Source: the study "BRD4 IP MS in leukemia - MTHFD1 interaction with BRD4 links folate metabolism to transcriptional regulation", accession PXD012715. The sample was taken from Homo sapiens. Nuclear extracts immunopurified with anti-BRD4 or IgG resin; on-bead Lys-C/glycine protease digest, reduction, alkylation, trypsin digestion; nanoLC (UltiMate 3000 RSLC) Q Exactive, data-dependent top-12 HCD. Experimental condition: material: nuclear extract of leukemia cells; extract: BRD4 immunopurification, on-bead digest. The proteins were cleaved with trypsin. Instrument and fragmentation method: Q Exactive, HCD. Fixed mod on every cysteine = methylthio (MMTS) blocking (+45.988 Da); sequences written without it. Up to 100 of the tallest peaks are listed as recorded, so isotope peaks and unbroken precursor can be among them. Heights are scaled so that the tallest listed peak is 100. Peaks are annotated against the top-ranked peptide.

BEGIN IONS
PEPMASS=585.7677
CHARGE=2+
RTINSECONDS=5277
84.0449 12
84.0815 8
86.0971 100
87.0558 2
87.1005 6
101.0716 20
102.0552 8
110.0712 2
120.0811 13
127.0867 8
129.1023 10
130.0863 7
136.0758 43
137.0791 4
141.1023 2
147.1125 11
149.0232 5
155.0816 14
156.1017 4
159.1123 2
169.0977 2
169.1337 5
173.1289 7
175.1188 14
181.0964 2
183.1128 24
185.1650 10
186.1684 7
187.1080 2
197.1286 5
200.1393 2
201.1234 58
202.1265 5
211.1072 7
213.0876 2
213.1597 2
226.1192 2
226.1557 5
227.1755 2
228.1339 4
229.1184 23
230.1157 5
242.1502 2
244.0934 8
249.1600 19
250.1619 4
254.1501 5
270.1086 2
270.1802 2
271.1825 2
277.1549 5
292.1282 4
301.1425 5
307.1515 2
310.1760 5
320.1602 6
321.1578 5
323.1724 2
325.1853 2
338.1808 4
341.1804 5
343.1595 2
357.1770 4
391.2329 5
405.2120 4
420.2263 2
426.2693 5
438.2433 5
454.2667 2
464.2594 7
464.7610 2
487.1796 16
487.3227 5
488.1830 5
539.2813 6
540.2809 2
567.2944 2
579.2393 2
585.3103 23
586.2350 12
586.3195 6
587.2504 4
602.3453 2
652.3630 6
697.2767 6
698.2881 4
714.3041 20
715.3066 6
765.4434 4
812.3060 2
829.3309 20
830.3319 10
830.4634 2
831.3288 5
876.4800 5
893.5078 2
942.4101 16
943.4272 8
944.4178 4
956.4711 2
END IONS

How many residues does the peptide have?
9 residues.

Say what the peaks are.
175.1188: y1; 338.1808: y2; 487.1796: y3; 714.3041: y5; 829.3309: y6; 942.4101: y7; 229.1184: b2; 321.1578: y2-NH3; 697.2767: y5-NH3; 812.3060: y6-NH3; 211.1072: b2-H2O; 102.0552: a1; 201.1234: a2; 185.1650: int. VL-CO; 200.1393: int. QV-CO; 213.1597: int. VL; 228.1339: int. QV; 244.0934: int. DQ; 343.1595: int. DQV; 357.1770: int. LDQ; 84.0449: imm E-H2O; 86.0971: imm L/I; 101.0716: imm Q; 136.0758: imm Y; 87.1005: imm L/I+i; 137.0791: imm Y+i; 202.1265: a2+i; 488.1830: y3+i; 715.3066: y5+i; 830.3319: y6+i; 831.3288: y6+2i

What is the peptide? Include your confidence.
EVLDQVCYR (0.99)

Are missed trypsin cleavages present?
None present.